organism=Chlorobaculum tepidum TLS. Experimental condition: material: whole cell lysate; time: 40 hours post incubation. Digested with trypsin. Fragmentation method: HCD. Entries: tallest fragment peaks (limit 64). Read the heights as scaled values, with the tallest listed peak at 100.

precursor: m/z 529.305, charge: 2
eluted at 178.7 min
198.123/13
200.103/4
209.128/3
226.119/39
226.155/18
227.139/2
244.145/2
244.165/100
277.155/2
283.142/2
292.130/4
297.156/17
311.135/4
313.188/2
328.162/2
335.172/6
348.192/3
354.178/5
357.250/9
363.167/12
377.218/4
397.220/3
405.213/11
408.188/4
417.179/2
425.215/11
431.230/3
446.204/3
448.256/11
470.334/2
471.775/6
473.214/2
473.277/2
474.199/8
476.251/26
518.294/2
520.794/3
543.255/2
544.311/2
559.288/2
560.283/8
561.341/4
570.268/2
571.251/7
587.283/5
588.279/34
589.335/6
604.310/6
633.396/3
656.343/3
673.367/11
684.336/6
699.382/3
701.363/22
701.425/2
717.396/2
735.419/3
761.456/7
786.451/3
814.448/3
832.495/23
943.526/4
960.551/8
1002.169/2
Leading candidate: PQAGAYIIPK - 99%
Modifications: none
Formula: C50H80N12O13
Matched intensity: 76%
Backbone bonds with an ion: 8 of 9
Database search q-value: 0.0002
Measured neutral mass: 1056.595 Da
Stretches of unproven order: P9-K10
Matched peaks:
198.123/13 "a2"
200.103/4 "internal QA"
209.128/3 "?"
226.119/39 "b2"
226.155/18 "y2-H2O"
227.139/2 "y2-NH3"
244.145/2 "?"
244.165/100 "y2"
277.155/2 "internal YI"
283.142/2 "?"
292.130/4 "internal GAY"
297.156/17 "b3"
311.135/4 "?"
313.188/2 "?"
328.162/2 "internal QAGA"
335.172/6 "?"
348.192/3 "internal AYI"
354.178/5 "b4"
357.250/9 "y3"
363.167/12 "internal AGAY"
377.218/4 "?"
397.220/3 "a5"
405.213/11 "internal GAYI"
408.188/4 "b5-NH3"
417.179/2 "?"
425.215/11 "b5"
431.230/3 "?"
446.204/3 "?"
448.256/11 "?"
470.334/2 "y4"
471.775/6 "?"
473.214/2 "?"
473.277/2 "?"
474.199/8 "?"
476.251/26 "?"
518.294/2 "?"
520.794/3 "parent-NH3(2+)"
543.255/2 "?"
544.311/2 "?"
559.288/2 "?"
560.283/8 "a6"
561.341/4 "?"
570.268/2 "b6-H2O"
571.251/7 "b6-NH3"
587.283/5 "?"
588.279/34 "b6"
589.335/6 "?"
604.310/6 "?"
633.396/3 "y5"
656.343/3 "?"
673.367/11 "a7"
684.336/6 "b7-NH3"
699.382/3 "?"
701.363/22 "b7"
701.425/2 "?"
717.396/2 "?"
735.419/3 "?"
761.456/7 "y7"
786.451/3 "a8"
814.448/3 "b8"
832.495/23 "y8"
943.526/4 "y9-NH3"
960.551/8 "y9"
1002.169/2 "?"